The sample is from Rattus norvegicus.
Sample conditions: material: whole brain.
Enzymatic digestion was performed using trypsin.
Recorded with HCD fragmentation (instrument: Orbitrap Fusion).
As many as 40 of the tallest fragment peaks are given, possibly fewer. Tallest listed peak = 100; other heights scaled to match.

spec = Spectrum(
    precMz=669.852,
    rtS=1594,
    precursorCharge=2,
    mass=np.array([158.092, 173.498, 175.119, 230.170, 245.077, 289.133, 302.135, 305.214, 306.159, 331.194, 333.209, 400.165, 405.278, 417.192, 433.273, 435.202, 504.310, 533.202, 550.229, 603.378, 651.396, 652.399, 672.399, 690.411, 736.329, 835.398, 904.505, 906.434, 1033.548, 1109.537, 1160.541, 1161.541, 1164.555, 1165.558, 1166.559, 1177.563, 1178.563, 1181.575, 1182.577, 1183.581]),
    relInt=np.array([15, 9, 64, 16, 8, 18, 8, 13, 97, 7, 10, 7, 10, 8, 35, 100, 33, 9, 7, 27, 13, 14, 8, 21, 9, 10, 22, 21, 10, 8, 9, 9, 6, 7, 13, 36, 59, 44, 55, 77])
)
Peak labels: 175.119: y1, 306.159: y2, 435.202: y3, 550.229: y4, 736.329: y6, 835.398: y7, 906.434: y8, 433.273: b1, 504.310: b2, 603.378: b3, 690.411: b4, 904.505: b6, 1033.548: b7, 158.092: y1-NH3, 289.133: y2-NH3, 417.192: y3-H2O, 533.202: y4-NH3, 672.399: b4-H2O, 405.278: a1, 245.077: DE internal, 302.135: SVD internal, 305.214: tag ion
Leading candidate: (+304.21)-QAVSVDEMR (confidence 99%)
Calculated monoisotopic mass: 1337.6934 Da
Matched intensity: 58%
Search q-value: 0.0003
Precursor neutral mass: 1337.689 Da
Order not shown by the fragments: none